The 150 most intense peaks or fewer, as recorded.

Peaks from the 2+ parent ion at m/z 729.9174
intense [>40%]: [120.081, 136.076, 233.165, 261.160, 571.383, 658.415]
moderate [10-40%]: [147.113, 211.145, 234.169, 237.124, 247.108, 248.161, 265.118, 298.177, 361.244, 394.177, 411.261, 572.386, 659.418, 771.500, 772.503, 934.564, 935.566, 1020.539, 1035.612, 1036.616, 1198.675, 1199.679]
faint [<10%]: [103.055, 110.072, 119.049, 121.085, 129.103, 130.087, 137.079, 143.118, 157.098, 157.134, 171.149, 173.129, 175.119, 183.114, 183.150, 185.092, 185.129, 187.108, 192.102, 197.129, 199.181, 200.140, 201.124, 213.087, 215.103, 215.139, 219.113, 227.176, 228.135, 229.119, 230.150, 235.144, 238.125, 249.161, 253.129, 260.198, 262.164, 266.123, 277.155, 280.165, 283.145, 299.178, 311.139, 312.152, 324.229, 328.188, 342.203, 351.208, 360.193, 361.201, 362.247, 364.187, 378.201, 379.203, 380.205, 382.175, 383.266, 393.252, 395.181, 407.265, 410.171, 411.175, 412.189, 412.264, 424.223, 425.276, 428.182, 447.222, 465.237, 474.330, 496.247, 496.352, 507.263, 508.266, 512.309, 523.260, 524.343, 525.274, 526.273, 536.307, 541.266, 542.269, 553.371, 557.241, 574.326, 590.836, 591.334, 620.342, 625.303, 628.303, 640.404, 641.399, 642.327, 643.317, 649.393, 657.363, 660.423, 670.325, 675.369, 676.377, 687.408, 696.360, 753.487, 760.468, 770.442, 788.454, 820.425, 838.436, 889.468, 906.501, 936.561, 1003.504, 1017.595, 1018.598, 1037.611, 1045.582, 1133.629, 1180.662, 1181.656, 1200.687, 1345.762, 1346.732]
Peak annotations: 147.11 y1 +K, 248.16 y2 +T, 361.24 y3 +I, 474.33 y4 +L, 571.38 y5 +P, 658.42 y6 +S, 771.50 y7 +L, 934.56 y8 +Y, 1035.61 y9 +T, 1198.68 y10 +Y, 261.16 b2 +LF, 424.22 b3 +Y, 525.27 b4 +T, 129.10 y1-H2O, 130.09 y1-NH3, 230.15 y2-H2O, 553.37 y5-H2O, 640.40 y6-H2O, 753.49 y7-H2O, 1017.60 y9-H2O, 1180.66 y10-H2O, 590.84 y10-H2O++, 507.26 b4-H2O, 670.33 b5-H2O, 233.17 a2, 157.10 SP-CO internal, 173.13 LS-CO internal, 183.11 LS-H2O internal, 183.15 PL-CO internal, 185.09 SP internal, 197.13 IT-H2O internal, 199.18 LI-CO internal, 201.12 LS internal, 211.15 PL internal, 215.14 IT internal, 227.18 LI internal, 237.12 YT-CO internal, 247.11 YT-H2O internal, 249.16 YL-CO internal, 265.12 YT internal, 277.16 YL internal, 280.17 LSP-H2O internal, 283.15 FY-CO internal, 298.18 LSP internal, 311.14 FY internal, 324.23 PLI internal, 360.19 TYL-H2O internal, 364.19 YLS internal, 378.20 TYL internal, 394.18 FYT-H2O internal, 410.17 YTY-H2O internal, 411.26 LSPL internal, 412.19 FYT internal, 425.28 PLIT internal, 428.18 YTY internal, 465.24 TYLS internal, 541.27 YTYL internal, 120.08 imm(F), 136.08 imm(Y), 121.09 imm(F) isotope, 137.08 imm(Y) isotope, 234.17 a2 isotope, 238.13 YT-CO internal isotope, 262.16 b2 isotope, 266.12 YT internal isotope, 299.18 LSP internal isotope, 362.25 y3 isotope, 395.18 FYT-H2O internal isotope, 411.18 YTY-H2O internal isotope, 412.26 LSPL internal isotope, 508.27 b4-H2O isotope, 526.27 b4 isotope, 572.39 y5 isotope, 591.33 y10-H2O++ isotope, 659.42 y6 isotope, 660.42 y6 2nd isotope, 772.50 y7 isotope, 935.57 y8 isotope, 1018.60 y9-H2O isotope, 1036.62 y9 isotope, 1037.61 y9 2nd isotope, 1181.66 y10-H2O isotope, 1199.68 y10 isotope, 1200.69 y10 2nd isotope
Best match: LFYTYLSPLITK
Assignment confidence: 99%
Modified residues: none
Explained intensity: 86%
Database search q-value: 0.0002
Organism: Plasmodium falciparum
Neutral mass: 1457.820 Da

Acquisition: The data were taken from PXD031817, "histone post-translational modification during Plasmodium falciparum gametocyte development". Organism: Plasmodium falciparum 3D7. The digesting enzyme was trypsin. Instrument used: Q Exactive Plus.